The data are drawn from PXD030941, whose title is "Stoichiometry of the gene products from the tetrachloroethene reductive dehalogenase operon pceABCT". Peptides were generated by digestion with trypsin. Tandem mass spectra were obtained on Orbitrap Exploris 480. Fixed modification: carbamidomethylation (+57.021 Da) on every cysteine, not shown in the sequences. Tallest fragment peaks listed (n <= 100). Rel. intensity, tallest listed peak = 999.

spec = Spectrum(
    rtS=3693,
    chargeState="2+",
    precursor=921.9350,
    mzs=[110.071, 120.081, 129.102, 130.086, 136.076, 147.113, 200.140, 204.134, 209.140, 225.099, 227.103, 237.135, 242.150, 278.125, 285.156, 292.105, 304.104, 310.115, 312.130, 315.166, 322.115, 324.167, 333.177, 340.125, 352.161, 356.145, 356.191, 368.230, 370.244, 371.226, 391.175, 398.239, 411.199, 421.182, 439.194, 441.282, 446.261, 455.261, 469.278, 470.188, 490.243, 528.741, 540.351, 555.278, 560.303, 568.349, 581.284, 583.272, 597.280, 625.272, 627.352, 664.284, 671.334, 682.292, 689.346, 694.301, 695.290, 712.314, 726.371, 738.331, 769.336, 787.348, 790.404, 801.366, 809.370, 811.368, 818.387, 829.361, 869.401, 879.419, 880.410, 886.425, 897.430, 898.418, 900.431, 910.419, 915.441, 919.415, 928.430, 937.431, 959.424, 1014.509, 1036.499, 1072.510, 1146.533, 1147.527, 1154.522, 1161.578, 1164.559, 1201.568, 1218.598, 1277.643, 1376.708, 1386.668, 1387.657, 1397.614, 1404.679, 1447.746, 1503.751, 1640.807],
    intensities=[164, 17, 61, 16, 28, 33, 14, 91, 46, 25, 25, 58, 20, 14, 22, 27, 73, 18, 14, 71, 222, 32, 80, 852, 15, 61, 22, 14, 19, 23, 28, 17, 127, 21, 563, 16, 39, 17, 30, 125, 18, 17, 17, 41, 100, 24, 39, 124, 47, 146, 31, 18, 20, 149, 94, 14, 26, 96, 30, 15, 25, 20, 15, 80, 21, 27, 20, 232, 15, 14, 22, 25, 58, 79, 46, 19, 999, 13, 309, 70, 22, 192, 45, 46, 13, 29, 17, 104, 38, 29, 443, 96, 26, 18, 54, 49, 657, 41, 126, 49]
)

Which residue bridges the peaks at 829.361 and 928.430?
The gap comes to 99.069. The residue that fits is valine (V), residue mass 99.068.

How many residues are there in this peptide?
It has 16 residues.

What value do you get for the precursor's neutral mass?
Multiplying (m/z − 1.00728) by 2 gives a neutral mass of 1841.855 Da.

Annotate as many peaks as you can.
110.071 -> imm H | 120.081 -> imm F | 129.102 -> y(1)-H2O | 130.086 -> y(1)-NH3 | 147.113 -> y(1) | 204.134 -> y(2) | 209.140 -> int HV-CO | 225.099 -> int SH | 227.103 -> int PE | 237.135 -> int HV | 312.130 -> a(3) | 315.166 -> y(3)-H2O | 322.115 -> b(3)-H2O | 324.167 -> int SHV | 333.177 -> y(3) | 340.125 -> b(3) | 356.145 -> int PEE | 391.175 -> int WGF | 411.199 -> a(4) | 421.182 -> b(4)-H2O | 439.194 -> b(4) | 446.261 -> y(4) | 470.188 -> int PEEN | 490.243 -> int VWGF | 560.303 -> y(5) | 583.272 -> int PEENI | 597.280 -> a(5) | 625.272 -> b(5) | 664.284 -> b(6)-H2O | 671.334 -> y(6)-H2O | 682.292 -> b(6) | 689.346 -> y(6) | 712.314 -> int PEENIE | 801.366 -> y(7)-NH3 | 818.387 -> y(7) | 829.361 -> b(7) | 897.430 -> y(8)-H2O | 898.418 -> y(8)-NH3 | 900.431 -> a(8) | 910.419 -> b(8)-H2O | 915.441 -> y(8) | 928.430 -> b(8) | 1014.509 -> y(9) | 1154.522 -> b(10) | 1161.578 -> y(10) | 1201.568 -> y(11)-NH3 | 1218.598 -> y(11) | 1386.668 -> y(12)-H2O | 1387.657 -> y(12)-NH3 | 1397.614 -> b(12) | 1404.679 -> y(12) | 1503.751 -> y(13) | 1640.807 -> y(14)

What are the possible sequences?
DSHVWGFVPEENIEGK
Certainty: secure

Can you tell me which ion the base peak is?
The peak at m/z 915.441 is the ion y(8), which here means the last 8 residues (PEENIEGK), charge 1+.